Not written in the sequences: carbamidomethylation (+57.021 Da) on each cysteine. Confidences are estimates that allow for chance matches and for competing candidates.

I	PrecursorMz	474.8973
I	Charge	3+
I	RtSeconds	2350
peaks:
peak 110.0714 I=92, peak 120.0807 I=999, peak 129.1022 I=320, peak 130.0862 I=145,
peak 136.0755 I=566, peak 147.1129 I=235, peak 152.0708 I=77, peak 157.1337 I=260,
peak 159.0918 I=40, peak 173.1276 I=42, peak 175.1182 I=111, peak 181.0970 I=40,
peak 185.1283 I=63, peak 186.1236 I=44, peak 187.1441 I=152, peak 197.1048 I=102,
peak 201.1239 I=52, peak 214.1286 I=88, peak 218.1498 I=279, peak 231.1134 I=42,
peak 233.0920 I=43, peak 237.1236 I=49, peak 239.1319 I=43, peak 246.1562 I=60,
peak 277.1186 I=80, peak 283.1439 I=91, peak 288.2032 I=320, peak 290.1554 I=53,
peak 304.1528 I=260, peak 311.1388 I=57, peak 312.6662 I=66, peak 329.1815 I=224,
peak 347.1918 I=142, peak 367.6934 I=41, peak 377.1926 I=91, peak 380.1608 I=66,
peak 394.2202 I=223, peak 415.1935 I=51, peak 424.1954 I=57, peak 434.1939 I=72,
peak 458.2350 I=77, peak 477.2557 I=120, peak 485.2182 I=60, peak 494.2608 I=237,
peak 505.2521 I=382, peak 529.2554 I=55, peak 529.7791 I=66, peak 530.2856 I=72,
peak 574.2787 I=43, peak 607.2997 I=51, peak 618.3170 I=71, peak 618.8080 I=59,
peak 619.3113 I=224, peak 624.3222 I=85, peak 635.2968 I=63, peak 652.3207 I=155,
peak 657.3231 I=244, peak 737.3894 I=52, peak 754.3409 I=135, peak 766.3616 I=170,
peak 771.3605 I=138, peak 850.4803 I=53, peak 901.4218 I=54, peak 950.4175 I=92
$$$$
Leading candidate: GRYQFNYFEAK, probability 0.99
PTMs: none
Calculated monoisotopic mass: 1421.6728 Da
Precursor error: -1.9 ppm
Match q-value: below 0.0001
Residues whose order the peaks leave open: G1-R2
Fragment annotation:
mz,ion
147.1129,y1 +K
218.1498,y2 +A
347.1918,y3 +E
494.2608,y4 +F
657.3231,y5 +Y
771.3605,y6 +N
214.1286,b2 +GR
377.1926,b3 +Y
505.2521,b4 +Q
652.3207,b5 +F
766.3616,b6 +N
129.1022,y1-H2O
130.0862,y1-NH3
201.1239,y2-NH3
329.1815,y3-H2O
754.3409,y6-NH3
197.1048,b2-NH3
635.2968,b5-NH3
477.2557,a4
624.3222,a5
277.1186,int FE
283.1439,int YF-CO
311.1388,int YF
120.0807,Imm-F
136.0755,Imm-Y

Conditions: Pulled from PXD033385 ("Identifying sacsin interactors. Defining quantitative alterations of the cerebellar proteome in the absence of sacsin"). Species in the dataset: Homo sapiens and Mus musculus. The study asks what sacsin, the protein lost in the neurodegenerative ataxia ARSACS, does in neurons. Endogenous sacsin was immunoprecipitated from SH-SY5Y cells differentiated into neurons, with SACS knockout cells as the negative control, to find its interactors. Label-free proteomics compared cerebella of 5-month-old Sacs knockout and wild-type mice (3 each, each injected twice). Sample details: strain: C57BL/6; material: cerebellum; genotype: wild type; extract: whole tissue lysate (8 M urea); method: Orbitrap Exploris 480. Protein digestion was performed with trypsin. The experiment used HCD for fragmentation.